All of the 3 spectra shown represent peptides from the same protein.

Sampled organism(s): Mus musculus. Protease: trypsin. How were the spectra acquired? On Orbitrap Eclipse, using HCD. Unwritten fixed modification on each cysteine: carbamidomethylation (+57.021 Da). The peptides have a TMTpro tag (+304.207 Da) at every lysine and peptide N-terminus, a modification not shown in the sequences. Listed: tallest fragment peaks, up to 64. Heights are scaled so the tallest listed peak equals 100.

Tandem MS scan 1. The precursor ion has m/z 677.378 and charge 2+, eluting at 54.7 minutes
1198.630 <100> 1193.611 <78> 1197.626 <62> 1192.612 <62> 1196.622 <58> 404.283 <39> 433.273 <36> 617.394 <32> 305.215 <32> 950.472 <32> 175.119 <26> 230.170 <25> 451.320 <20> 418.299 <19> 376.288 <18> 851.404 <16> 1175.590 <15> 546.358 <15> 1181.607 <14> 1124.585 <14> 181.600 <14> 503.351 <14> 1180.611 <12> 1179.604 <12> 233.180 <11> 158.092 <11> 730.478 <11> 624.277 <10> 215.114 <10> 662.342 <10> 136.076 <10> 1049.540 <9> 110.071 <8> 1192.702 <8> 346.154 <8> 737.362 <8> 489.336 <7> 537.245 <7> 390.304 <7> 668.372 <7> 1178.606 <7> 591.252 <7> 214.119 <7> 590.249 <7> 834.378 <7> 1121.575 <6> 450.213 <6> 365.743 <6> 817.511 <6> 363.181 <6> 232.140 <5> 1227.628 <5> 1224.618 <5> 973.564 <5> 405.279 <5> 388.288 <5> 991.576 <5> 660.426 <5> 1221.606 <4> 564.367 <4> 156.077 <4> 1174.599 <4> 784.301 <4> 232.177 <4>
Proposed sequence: VVNISSSMGR (0.99)
Interpreted peaks:
* 158.09 = y1-17
* 175.12 = y1
* 215.11 = y2-17
* 232.14 = y2
* 305.22 = intact tag
* 346.15 = y3-17
* 363.18 = y3
* 376.29 = a1
* 404.28 = b1
* 450.21 = y4
* 503.35 = b2
* 537.25 = y5
* 617.39 = b3
* 624.28 = y6
* 668.37 = parent-18^2
* 730.48 = b4
* 737.36 = y7
* 817.51 = b5
* 834.38 = y8-17
* 851.40 = y8
* 950.47 = y9
* 973.56 = b7-18
* 991.58 = b7

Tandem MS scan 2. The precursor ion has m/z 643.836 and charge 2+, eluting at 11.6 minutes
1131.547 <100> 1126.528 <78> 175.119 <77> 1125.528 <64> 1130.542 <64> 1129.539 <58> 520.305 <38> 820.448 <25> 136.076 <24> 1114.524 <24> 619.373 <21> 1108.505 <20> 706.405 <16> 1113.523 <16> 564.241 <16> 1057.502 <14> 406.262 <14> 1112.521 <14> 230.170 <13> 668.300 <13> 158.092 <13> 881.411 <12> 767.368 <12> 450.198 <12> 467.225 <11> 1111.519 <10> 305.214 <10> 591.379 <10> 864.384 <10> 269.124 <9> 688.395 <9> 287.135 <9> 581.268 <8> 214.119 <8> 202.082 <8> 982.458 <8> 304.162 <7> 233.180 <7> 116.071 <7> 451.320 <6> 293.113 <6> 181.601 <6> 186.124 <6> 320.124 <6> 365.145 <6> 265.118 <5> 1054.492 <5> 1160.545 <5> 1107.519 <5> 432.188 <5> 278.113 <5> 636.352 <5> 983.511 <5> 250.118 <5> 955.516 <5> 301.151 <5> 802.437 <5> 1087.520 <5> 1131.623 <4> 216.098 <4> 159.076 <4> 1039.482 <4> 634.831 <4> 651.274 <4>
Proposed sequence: TNVSNYER (0.99)
Interpreted peaks:
* 136.08 = immonium Y
* 158.09 = y1-17
* 175.12 = y1
* 287.14 = y2-17
* 301.15 = internal NVS
* 304.16 = y2
* 305.21 = intact tag
* 365.15 = internal SNY
* 406.26 = b1
* 450.20 = y3-17
* 467.23 = y3
* 520.31 = b2
* 564.24 = y4-17
* 581.27 = y4
* 591.38 = a3
* 619.37 = b3
* 634.83 = parent-18^2
* 651.27 = y5-17
* 668.30 = y5
* 688.40 = b4-18
* 706.41 = b4
* 767.37 = y6
* 802.44 = b5-18
* 820.45 = b5
* 864.38 = y7-17
* 881.41 = y7
* 955.52 = a6
* 983.51 = b6

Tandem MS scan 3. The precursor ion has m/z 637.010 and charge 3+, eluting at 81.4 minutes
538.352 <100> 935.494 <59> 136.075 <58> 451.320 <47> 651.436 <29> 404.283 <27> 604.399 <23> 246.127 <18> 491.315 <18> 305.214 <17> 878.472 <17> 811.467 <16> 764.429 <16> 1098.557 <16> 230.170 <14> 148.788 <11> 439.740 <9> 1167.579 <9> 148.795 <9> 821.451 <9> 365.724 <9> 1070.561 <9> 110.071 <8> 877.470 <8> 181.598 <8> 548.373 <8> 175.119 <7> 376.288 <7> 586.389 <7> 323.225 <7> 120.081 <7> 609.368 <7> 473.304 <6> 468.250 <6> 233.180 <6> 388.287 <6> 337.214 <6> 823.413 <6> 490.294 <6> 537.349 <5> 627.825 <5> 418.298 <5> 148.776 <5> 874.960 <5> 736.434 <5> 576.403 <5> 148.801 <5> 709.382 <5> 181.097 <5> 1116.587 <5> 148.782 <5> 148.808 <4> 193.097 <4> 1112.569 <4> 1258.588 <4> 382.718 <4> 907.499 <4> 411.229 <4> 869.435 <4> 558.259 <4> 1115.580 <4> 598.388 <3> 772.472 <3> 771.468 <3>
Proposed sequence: VSLCGGGYCISK (0.99)
Interpreted peaks:
* 136.08 = immonium Y
* 305.21 = intact tag
* 376.29 = a1
* 404.28 = b1
* 451.32 = y1
* 473.30 = b2-18
* 491.32 = b2
* 538.35 = y2
* 576.40 = a3
* 586.39 = b3-18
* 604.40 = b3
* 651.44 = y3
* 736.43 = a4
* 764.43 = b4
* 811.47 = y4
* 821.45 = b5
* 878.47 = b6
* 907.50 = a7
* 935.49 = b7
* 1070.56 = y7-18
* 1098.56 = b8
* 1258.59 = b9

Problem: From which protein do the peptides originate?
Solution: Retinol dehydrogenase 7 (Rdh7, O88451).

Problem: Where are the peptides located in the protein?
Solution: VVNISSSMGR (158-167), VSLCGGGYCISK (168-179), TNVSNYER (210-217).

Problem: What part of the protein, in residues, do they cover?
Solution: Coverage: 30 of 316 residues, 9%.